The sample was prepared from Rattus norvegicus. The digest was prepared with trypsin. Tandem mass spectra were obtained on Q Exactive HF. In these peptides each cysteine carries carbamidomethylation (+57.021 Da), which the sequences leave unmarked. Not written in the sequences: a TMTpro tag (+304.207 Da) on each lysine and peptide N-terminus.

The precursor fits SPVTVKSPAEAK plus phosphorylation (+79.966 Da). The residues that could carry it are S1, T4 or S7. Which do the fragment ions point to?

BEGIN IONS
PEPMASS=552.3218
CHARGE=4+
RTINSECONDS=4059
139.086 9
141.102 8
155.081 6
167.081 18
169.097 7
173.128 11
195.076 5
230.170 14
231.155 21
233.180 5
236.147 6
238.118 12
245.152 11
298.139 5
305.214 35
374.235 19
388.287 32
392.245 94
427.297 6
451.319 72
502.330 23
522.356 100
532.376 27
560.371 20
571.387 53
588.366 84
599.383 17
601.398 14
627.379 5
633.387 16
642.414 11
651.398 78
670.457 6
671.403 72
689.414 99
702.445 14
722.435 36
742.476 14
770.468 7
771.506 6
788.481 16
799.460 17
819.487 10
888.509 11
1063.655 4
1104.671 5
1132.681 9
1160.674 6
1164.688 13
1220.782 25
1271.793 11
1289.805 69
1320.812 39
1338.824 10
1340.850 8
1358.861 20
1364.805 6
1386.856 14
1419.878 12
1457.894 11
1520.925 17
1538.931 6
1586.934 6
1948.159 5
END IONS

S7 accounts for b4 at 689.414, b5 at 788.481 and b6 at 1220.782, which T4 cannot do. When tested against b1 at 392.245, b3 at 588.366 and b4 at 689.414, the placement at S7 holds and the placement at S1 does not. With the modification at S7, the peptide reads SPVTVKS[+79.9663]PAEAK.

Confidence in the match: high
Interpreted peaks: 141.102: PA-CO internal, 169.097: PA internal, 298.139: PAE internal, 305.214: tag ion, 392.245: b1, 451.319: y1, 522.356: y2, 532.376: VK internal, 560.371: a3, 588.366: b3, 633.387: y3-H2O, 651.398: y3, 671.403: b4-H2O, 689.414: b4, 722.435: y4, 770.468: b5-H2O, 788.481: b5, 819.487: y5, 888.509: y6-H3PO4, 1220.782: b6, 1289.805: b7-H3PO4, 1320.812: y7-H3PO4, 1386.856: b8-H3PO4, 1419.878: y8-H3PO4, 1457.894: b9-H3PO4, 1520.925: y9-H3PO4, 1586.934: b10-H3PO4